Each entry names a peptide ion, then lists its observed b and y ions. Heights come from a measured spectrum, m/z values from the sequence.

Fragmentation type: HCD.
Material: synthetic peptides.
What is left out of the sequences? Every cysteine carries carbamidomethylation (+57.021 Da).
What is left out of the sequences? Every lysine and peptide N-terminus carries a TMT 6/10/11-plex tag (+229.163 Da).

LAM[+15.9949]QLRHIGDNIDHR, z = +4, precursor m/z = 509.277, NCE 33
(312.178 1.00) = y2;
(548.318 0.56) = b7++;
(427.205 0.43) = y3;
(460.926 0.31) = b10+++;
(747.906 0.31) = b11++;
(498.940 0.26) = b11+++;
(175.119 0.22) = y1;
(479.789 0.17) = b6++;
(690.885 0.17) = b10++;
(574.977 0.13) = b13+++;
(540.289 0.10) = y4;
(654.332 0.10) = y5;
(604.860 0.09) = b8++;
(826.380 0.09) = y7;
(156.593 0.07) = y2++;
(414.291 0.07) = b2;
(270.648 0.06) = y4++;
(327.670 0.06) = y5++;
(214.106 0.05) = y3++;
(343.254 0.04) = b1;
(413.694 0.04) = y7++;
(422.583 0.04) = b9+++;
(536.634 0.04) = b12+++;
(561.327 0.04) = b3;
(633.371 0.04) = b9++;
(769.359 0.04) = y6;
(365.881 0.03) = b7+++;
(470.236 0.03) = y8++;
(403.576 0.02) = b8+++;
(616.816 0.02) = y10++;
(620.663 0.02) = b14+++;
(673.358 0.02) = y11++;
(861.962 0.02) = b13++;
(257.124 0.01) = y6+++

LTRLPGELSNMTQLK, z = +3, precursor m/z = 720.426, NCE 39
(376.276 1.00) = y1;
(489.360 0.66) = y2;
(655.885 0.58) = b10++;
(498.806 0.44) = b7++;
(718.466 0.38) = y4;
(300.705 0.35) = b3++;
(617.418 0.32) = y3;
(600.403 0.27) = b3;
(343.254 0.23) = b1;
(598.864 0.20) = b9++;
(555.348 0.11) = b8++;
(771.929 0.10) = b12++;
(849.507 0.09) = y5;
(996.604 0.09) = b7;
(835.958 0.08) = b13++;
(444.302 0.07) = b2;
(1310.763 0.06) = b10;
(780.437 0.05) = y12++;
(963.549 0.05) = y6;
(1050.582 0.05) = y7;
(357.247 0.03) = b4++;
(434.284 0.03) = b6++;
(723.895 0.02) = y11++;
(892.501 0.02) = b14++;
(909.011 0.02) = y14++;
(1109.688 0.02) = b8;
(1163.666 0.02) = y8;
(1196.720 0.02) = b9;
(1441.803 0.02) = b11;
(1446.782 0.02) = y11;
(245.184 0.01) = y2++;
(359.737 0.01) = y4++;
(867.561 0.01) = b6

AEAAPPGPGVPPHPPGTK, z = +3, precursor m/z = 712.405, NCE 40
(572.324 1.00) = b4;
(728.450 0.95) = y5;
(364.729 0.55) = y5++;
(631.398 0.52) = y4;
(530.311 0.30) = y8++;
(501.287 0.28) = b3;
(534.345 0.19) = y3;
(823.451 0.18) = b7;
(316.202 0.16) = y4++;
(376.276 0.15) = y1;
(430.250 0.13) = b2;
(1076.594 0.13) = b10;
(669.377 0.12) = b5;
(977.525 0.12) = b9;
(433.258 0.07) = y6++;
(962.562 0.06) = y7;
(1059.615 0.06) = y8;
(301.207 0.05) = b1;
(782.446 0.05) = y14++;
(865.509 0.05) = y6;
(481.785 0.03) = y7++;
(656.882 0.02) = y11++;
(704.383 0.02) = b13++